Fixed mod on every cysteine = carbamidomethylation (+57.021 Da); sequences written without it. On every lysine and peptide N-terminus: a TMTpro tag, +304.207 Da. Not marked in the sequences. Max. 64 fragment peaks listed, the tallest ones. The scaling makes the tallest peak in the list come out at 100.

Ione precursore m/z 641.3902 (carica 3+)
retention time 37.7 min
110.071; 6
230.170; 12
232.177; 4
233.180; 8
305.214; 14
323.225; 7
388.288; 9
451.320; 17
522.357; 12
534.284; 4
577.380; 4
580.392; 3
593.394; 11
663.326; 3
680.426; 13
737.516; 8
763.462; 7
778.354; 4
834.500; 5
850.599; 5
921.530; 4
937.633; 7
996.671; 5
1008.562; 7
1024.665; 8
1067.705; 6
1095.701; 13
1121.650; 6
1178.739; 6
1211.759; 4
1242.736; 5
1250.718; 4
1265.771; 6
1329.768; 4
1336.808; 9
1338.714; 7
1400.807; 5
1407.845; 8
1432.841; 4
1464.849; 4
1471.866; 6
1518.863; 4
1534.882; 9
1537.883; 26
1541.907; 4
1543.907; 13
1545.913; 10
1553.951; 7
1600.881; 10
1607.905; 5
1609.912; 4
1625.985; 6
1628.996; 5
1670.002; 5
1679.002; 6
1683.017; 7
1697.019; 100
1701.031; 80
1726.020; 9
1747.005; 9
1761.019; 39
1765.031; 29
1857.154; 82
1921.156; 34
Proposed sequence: KLSSAM[Oxidation]SAAK (90%)
PTMs: oxidation on M6 | Calculated monoisotopic mass: 1921.1488 Da | Precursor mass error: -0.0 ppm | Matched intensity: 24% | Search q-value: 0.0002 | Taxon: Rattus norvegicus
Peak annotations:
110.071; 6 (n/a)
230.170; 12 (n/a)
232.177; 4 (n/a)
233.180; 8 (n/a)
305.214; 14 (cleaved tag)
323.225; 7 (n/a)
388.288; 9 (n/a)
451.320; 17 (y1)
522.357; 12 (y2)
534.284; 4 (n/a)
577.380; 4 (n/a)
580.392; 3 (n/a)
593.394; 11 (y3)
663.326; 3 (n/a)
680.426; 13 (y4)
737.516; 8 (b1)
763.462; 7 (y5-CH4SO)
778.354; 4 (n/a)
834.500; 5 (y6-CH4SO)
850.599; 5 (b2)
921.530; 4 (y7-CH4SO)
937.633; 7 (b3)
996.671; 5 (a4)
1008.562; 7 (y8-CH4SO)
1024.665; 8 (b4)
1067.705; 6 (a5)
1095.701; 13 (b5)
1121.650; 6 (y9-CH4SO)
1178.739; 6 (b6-CH4SO)
1211.759; 4 (n/a)
1242.736; 5 (b6)
1250.718; 4 (n/a)
1265.771; 6 (b7-CH4SO)
1329.768; 4 (b7)
1336.808; 9 (b8-CH4SO)
1338.714; 7 (n/a)
1400.807; 5 (b8)
1407.845; 8 (b9-CH4SO)
1432.841; 4 (n/a)
1464.849; 4 (n/a)
1471.866; 6 (n/a)
1518.863; 4 (n/a)
1534.882; 9 (n/a)
1537.883; 26 (n/a)
1541.907; 4 (n/a)
1543.907; 13 (n/a)
1545.913; 10 (n/a)
1553.951; 7 (n/a)
1600.881; 10 (n/a)
1607.905; 5 (n/a)
1609.912; 4 (n/a)
1625.985; 6 (n/a)
1628.996; 5 (n/a)
1670.002; 5 (n/a)
1679.002; 6 (n/a)
1683.017; 7 (n/a)
1697.019; 100 (n/a)
1701.031; 80 (n/a)
1726.020; 9 (n/a)
1747.005; 9 (n/a)
1761.019; 39 (n/a)
1765.031; 29 (n/a)
1857.154; 82 (n/a)
1921.156; 34 (n/a)

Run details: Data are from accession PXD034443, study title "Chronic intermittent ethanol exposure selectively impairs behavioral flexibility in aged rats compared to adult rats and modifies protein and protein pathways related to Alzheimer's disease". Organism: Rattus norvegicus. Digestion enzyme: trypsin. For these measurements the instrument was Q Exactive HF.